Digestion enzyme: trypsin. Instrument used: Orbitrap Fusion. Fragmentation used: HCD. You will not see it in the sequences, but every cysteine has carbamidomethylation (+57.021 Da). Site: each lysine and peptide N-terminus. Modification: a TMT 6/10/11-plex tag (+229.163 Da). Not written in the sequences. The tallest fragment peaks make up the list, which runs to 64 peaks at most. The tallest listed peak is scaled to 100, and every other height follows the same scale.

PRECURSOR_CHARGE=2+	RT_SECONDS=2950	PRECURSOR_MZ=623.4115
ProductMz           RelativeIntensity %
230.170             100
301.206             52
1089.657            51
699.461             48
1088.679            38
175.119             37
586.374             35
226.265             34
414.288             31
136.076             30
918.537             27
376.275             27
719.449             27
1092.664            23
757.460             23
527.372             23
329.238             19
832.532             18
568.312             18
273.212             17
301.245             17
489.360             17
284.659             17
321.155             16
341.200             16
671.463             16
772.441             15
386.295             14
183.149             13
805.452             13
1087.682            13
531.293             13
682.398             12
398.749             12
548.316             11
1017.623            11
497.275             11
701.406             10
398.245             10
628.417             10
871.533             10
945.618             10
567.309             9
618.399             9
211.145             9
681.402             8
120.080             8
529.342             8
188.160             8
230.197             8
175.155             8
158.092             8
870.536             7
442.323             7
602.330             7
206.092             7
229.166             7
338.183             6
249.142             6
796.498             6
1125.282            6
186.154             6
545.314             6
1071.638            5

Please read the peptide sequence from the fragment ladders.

Precursor m/z 623.4115 at 2+ works out to 1244.808 Da neutral mass.

y series, read from the C-terminus, beginning at water plus a proton (19.018):
y1 376.275: +357.257 = K(+229.16)
y2 489.360: +113.085 = L/I
y3 618.399: +129.039 = E
y4 719.449: +101.050 = T
y5 832.532: +113.083 = L/I
y6 945.618: +113.086 = L/I
From the last y ion up to MH+: 300.20 = A with the terminal +229.16

b series, N-terminal residue first, counted from a proton (1.007):
b1 301.206: +300.199 = A with the terminal +229.16
b2 414.288: +113.082 = L/I
b3 527.372: +113.084 = L/I
b4 628.417: +101.045 = T
b5 757.460: +129.043 = E
b6 870.536: +113.076 = L/I
Remaining mass between the last b ion and MH+ - H2O: 357.27 = K(+229.16)

Matched to AILTELK, 1244.811 Da calc. Caveat: nothing in these steps tells L from I.

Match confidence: 0.99
What each peak is:
- 230.170: cleaved tag
- 301.206: b1
- 414.288: b2
- 376.275: y1
- 719.449: y4
- 757.460: b5
- 527.372: b3
- 832.532: y5
- 273.212: a1
- 489.360: y2
- 386.295: a2
- 628.417: b4
- 945.618: y6
- 618.399: y3
- 870.536: b6